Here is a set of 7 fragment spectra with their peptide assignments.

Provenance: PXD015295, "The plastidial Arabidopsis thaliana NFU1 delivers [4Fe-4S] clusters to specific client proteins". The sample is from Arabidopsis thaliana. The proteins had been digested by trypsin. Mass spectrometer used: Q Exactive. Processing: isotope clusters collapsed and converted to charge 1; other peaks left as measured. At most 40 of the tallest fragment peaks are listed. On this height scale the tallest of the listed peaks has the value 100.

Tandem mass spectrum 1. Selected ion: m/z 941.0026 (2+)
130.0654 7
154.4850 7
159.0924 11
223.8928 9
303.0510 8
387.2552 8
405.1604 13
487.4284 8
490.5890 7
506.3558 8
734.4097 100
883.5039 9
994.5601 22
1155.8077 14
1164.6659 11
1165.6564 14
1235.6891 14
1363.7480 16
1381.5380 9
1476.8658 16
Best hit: WAM[Oxidation]LGAAGIFIPEFLTK 90%
Cleavages seen: 6 of 16
What each peak is:
130.0654 7 unassigned
154.4850 7 unassigned
159.0924 11 imm. W
223.8928 9 unassigned
303.0510 8 unassigned
387.2552 8 unassigned
405.1604 13 b(3)+
487.4284 8 unassigned
490.5890 7 unassigned
506.3558 8 unassigned
734.4097 100 y(6)+
883.5039 9 unassigned
994.5601 22 y(8)+
1155.8077 14 unassigned
1164.6659 11 y(10)+
1165.6564 14 unassigned
1235.6891 14 y(11)+
1363.7480 16 y(13)+
1381.5380 9 unassigned
1476.8658 16 y(14)+

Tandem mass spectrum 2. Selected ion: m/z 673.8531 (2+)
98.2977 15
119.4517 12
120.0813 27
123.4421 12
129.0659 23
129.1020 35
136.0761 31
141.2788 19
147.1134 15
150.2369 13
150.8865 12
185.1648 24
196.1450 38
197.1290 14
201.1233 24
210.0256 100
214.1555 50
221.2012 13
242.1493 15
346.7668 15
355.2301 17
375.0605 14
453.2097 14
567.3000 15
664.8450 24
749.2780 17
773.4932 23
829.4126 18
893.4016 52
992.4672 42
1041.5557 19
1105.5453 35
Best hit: QILVDLQM[Oxidation]ENK 90%
Cleavages seen: 4 of 10
What each peak is:
98.2977 15 unassigned
119.4517 12 unassigned
120.0813 27 unassigned
123.4421 12 unassigned
129.0659 23 unassigned
129.1020 35 y(1)-H2O+
136.0761 31 unassigned
141.2788 19 unassigned
147.1134 15 y(1)+
150.2369 13 unassigned
150.8865 12 unassigned
185.1648 24 unassigned
196.1450 38 unassigned
197.1290 14 unassigned
201.1233 24 unassigned
210.0256 100 unassigned
214.1555 50 a(2)+
221.2012 13 unassigned
242.1493 15 b(2)+
346.7668 15 unassigned
355.2301 17 b(3)+
375.0605 14 unassigned
453.2097 14 unassigned
567.3000 15 unassigned
664.8450 24 precursor-H2O++
749.2780 17 unassigned
773.4932 23 unassigned
829.4126 18 unassigned
893.4016 52 y(7)+
992.4672 42 y(8)+
1041.5557 19 y(9)-CH4SO+
1105.5453 35 y(9)+

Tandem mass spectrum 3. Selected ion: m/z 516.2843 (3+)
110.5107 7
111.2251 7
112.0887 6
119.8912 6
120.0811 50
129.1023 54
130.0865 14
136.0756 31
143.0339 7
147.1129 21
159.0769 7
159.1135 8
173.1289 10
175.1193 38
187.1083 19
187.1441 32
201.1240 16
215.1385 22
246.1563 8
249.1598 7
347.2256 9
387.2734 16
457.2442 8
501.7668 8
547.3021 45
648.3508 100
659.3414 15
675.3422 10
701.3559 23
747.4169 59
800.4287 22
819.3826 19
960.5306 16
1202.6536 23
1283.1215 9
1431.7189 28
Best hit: TKGNSVGGVVTC[Carbamidomethyl]IVR 98%
Cleavages seen: 7 of 14
What each peak is:
110.5107 7 unassigned
111.2251 7 unassigned
112.0887 6 unassigned
119.8912 6 unassigned
120.0811 50 unassigned
129.1023 54 unassigned
130.0865 14 unassigned
136.0756 31 unassigned
143.0339 7 unassigned
147.1129 21 unassigned
159.0769 7 unassigned
159.1135 8 internal SV-CO
173.1289 10 internal VT-CO
175.1193 38 y(1)+
187.1083 19 internal SV
187.1441 32 unassigned
201.1240 16 internal VT
215.1385 22 unassigned
246.1563 8 unassigned
249.1598 7 unassigned
347.2256 9 unassigned
387.2734 16 y(3)+
457.2442 8 unassigned
501.7668 8 unassigned
547.3021 45 y(4)+
648.3508 100 y(5)+
659.3414 15 unassigned
675.3422 10 unassigned
701.3559 23 b(8)+
747.4169 59 y(6)+
800.4287 22 b(9)+
819.3826 19 unassigned
960.5306 16 y(9)+
1202.6536 23 unassigned
1283.1215 9 unassigned
1431.7189 28 unassigned

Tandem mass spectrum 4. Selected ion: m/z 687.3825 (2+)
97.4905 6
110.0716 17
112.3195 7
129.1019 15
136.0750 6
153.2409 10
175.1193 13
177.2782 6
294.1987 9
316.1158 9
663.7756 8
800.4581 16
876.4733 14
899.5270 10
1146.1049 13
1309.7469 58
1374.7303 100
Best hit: KAQM[Oxidation]VVQVEAVR 90%
Cleavages seen: 3 of 11
What each peak is:
97.4905 6 unassigned
110.0716 17 unassigned
112.3195 7 unassigned
129.1019 15 unassigned
136.0750 6 unassigned
153.2409 10 unassigned
175.1193 13 y(1)+
177.2782 6 unassigned
294.1987 9 unassigned
316.1158 9 unassigned
663.7756 8 unassigned
800.4581 16 y(7)+
876.4733 14 unassigned
899.5270 10 y(8)+
1146.1049 13 unassigned
1309.7469 58 unassigned
1374.7303 100 unassigned

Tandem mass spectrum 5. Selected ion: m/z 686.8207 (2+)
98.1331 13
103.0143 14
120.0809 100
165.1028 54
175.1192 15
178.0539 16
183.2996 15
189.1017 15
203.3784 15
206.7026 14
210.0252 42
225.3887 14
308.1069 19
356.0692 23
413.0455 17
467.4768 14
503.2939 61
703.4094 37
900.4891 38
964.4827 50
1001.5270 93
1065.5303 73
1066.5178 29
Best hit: FC[Carbamidomethyl]TGGM[Oxidation]SLGAISR 90%
Cleavages seen: 5 of 12
What each peak is:
98.1331 13 unassigned
103.0143 14 unassigned
120.0809 100 imm. F
165.1028 54 unassigned
175.1192 15 y(1)+
178.0539 16 unassigned
183.2996 15 unassigned
189.1017 15 unassigned
203.3784 15 unassigned
206.7026 14 unassigned
210.0252 42 unassigned
225.3887 14 unassigned
308.1069 19 b(2)+
356.0692 23 unassigned
413.0455 17 unassigned
467.4768 14 unassigned
503.2939 61 y(5)+
703.4094 37 y(7)+
900.4891 38 y(10)-CH4SO+
964.4827 50 y(10)+
1001.5270 93 unassigned
1065.5303 73 y(11)+
1066.5178 29 unassigned

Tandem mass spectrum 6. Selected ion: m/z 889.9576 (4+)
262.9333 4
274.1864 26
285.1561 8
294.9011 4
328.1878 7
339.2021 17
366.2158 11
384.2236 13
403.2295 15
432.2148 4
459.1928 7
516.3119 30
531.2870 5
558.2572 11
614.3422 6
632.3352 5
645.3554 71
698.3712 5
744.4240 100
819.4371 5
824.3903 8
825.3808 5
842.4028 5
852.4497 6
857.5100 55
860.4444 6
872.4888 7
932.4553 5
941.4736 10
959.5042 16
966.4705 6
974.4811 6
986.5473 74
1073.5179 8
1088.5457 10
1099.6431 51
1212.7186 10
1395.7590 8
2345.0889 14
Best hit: QVGVPDM[Oxidation]VVFLNKEDQVDDAELLELVELEVR 90%
Cleavages seen: 14 of 30
What each peak is:
262.9333 4 unassigned
274.1864 26 y(2)+
285.1561 8 b(3)+
294.9011 4 unassigned
328.1878 7 unassigned
339.2021 17 unassigned
366.2158 11 b(4)-H2O+
384.2236 13 b(4)+
403.2295 15 y(3)+
432.2148 4 unassigned
459.1928 7 internal VPDM[Oxidation]
516.3119 30 y(4)+
531.2870 5 unassigned
558.2572 11 internal PDM[Oxidation]VV
614.3422 6 unassigned
632.3352 5 unassigned
645.3554 71 y(5)+
698.3712 5 unassigned
744.4240 100 y(6)+
819.4371 5 unassigned
824.3903 8 b(8)-H2O+
825.3808 5 b(8)-NH3+
842.4028 5 b(8)+
852.4497 6 unassigned
857.5100 55 y(7)+
860.4444 6 unassigned
872.4888 7 unassigned
932.4553 5 unassigned
941.4736 10 b(9)+
959.5042 16 unassigned
966.4705 6 unassigned
974.4811 6 unassigned
986.5473 74 y(8)+
1073.5179 8 unassigned
1088.5457 10 b(10)+
1099.6431 51 y(9)+
1212.7186 10 y(10)+
1395.7590 8 y(12)-NH3+
2345.0889 14 b(21)+

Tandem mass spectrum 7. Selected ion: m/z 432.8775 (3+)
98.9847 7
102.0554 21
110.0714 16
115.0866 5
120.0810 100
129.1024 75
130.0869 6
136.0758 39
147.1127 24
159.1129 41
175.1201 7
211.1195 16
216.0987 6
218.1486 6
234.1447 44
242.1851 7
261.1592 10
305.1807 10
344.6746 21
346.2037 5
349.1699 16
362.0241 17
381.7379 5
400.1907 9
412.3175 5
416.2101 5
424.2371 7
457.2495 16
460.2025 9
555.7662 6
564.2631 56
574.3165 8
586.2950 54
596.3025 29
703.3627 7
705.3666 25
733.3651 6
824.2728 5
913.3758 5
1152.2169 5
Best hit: SVRNEFSQDSK 99%
Cleavages seen: 7 of 10
From protein: Rhodanese-like domain-containing protein 9, chloroplastic (STR9, O48529)
Organism: Arabidopsis thaliana
What each peak is:
98.9847 7 unassigned
102.0554 21 imm. E
110.0714 16 unassigned
115.0866 5 unassigned
120.0810 100 imm. F
129.1024 75 y(1)-H2O+
130.0869 6 y(1)-NH3+
136.0758 39 unassigned
147.1127 24 y(1)+
159.1129 41 a(2)+
175.1201 7 unassigned
211.1195 16 unassigned
216.0987 6 internal SQ
218.1486 6 unassigned
234.1447 44 y(2)+
242.1851 7 unassigned
261.1592 10 unassigned
305.1807 10 unassigned
344.6746 21 unassigned
346.2037 5 unassigned
349.1699 16 y(3)+
362.0241 17 unassigned
381.7379 5 unassigned
400.1907 9 internal RNE
412.3175 5 unassigned
416.2101 5 unassigned
424.2371 7 unassigned
457.2495 16 b(4)+
460.2025 9 y(4)-NH3+
555.7662 6 y(9)++
564.2631 56 y(5)+
574.3165 8 unassigned
586.2950 54 b(5)+
596.3025 29 unassigned
703.3627 7 unassigned
705.3666 25 a(6)+
733.3651 6 b(6)+
824.2728 5 unassigned
913.3758 5 unassigned
1152.2169 5 unassigned